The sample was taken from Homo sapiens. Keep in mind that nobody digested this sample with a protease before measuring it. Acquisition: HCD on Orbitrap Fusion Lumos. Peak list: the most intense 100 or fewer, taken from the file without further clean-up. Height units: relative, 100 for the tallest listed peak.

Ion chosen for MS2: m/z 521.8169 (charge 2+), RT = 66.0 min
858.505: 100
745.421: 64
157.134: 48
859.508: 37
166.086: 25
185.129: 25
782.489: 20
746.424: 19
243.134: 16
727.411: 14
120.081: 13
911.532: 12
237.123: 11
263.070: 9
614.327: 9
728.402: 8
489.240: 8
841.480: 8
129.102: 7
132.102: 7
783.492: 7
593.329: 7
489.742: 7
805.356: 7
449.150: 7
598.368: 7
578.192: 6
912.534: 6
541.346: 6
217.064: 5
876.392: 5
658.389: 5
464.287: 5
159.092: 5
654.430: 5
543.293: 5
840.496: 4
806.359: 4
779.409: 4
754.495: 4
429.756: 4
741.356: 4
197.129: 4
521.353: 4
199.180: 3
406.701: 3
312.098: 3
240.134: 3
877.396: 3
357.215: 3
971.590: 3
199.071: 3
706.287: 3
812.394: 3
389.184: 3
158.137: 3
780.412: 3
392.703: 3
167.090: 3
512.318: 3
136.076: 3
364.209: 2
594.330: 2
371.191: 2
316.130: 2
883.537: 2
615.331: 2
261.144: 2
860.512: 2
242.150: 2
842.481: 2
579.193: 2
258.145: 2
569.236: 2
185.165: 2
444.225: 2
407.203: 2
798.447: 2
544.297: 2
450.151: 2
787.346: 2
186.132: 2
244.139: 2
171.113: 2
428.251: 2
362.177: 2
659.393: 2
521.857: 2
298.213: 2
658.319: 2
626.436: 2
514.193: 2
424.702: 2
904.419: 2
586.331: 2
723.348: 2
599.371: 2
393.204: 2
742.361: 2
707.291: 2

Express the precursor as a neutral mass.
Take the m/z, subtract 1.00728, multiply what remains by 2, and you get 1041.619 Da.

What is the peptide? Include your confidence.
ALISRLQEL (confidence 0.99)

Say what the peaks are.
132.102 [y1]; 157.134 [a2]; 158.137 [a2 isotope]; 185.129 [b2]; 186.132 [b2 isotope]; 242.150 [internal-LQ]; 243.134 [y2-H2O]; 244.139 [internal-SR]; 261.144 [y2]; 298.213 [b3]; 364.209 [y6-H2O++]; 371.191 [y3-H2O]; 429.756 [y7++]; 541.346 [b5]; 626.436 [a6]; 654.430 [b6]; 658.389 [y5]; 659.393 [y5 isotope]; 727.411 [y6-H2O]; 728.402 [y6-NH3]; 745.421 [y6]; 746.424 [y6 isotope]; 754.495 [a7]; 782.489 [b7]; 783.492 [b7 isotope]; 840.496 [y7-H2O]; 841.480 [y7-NH3]; 842.481 [y7-NH3 isotope]; 858.505 [y7]; 859.508 [y7 isotope]; 860.512 [y7 2nd isotope]; 883.537 [a8]; 911.532 [b8]; 912.534 [b8 isotope]; 971.590 [y8]
Probably mixed in: M[Oxidation]DWEKVAF/2 at m/z 521.24, with 166.086 [y1]; 237.123 [y2]; 263.070 [b2]; 449.150 [b3]; 464.287 [y4]; 578.192 [b4]; 593.329 [y5]; 706.287 [b5]; 779.409 [y6]; 805.356 [b6]; 876.392 [b7]